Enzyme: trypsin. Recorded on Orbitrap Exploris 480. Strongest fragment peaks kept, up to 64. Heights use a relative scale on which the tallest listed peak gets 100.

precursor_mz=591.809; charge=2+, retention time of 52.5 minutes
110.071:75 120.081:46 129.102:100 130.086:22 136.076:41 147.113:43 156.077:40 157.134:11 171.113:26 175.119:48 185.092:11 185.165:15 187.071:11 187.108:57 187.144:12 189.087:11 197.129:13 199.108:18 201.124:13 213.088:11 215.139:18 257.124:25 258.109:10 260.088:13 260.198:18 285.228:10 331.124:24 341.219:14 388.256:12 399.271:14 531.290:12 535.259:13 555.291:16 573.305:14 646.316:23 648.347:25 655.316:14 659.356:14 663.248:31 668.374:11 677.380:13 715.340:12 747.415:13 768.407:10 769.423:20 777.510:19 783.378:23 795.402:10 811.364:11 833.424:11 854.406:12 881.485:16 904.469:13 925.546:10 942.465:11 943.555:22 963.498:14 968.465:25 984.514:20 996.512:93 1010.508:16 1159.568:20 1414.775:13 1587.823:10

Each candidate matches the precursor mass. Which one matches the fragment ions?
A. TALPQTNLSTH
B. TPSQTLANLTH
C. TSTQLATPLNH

B, which is TPSQTLANLTH. How many b and y ions does each candidate match? 3 for A, 7 for B and 2 for C.

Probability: 0.99
Ion assignments:
mz,ion
156.077,y1
257.124,y2
555.291,y5
668.374,y6
769.423,y7
984.514,y9
199.108,b2
795.402,b8-18
1010.508,b10-17
171.113,a2
110.071,imm. H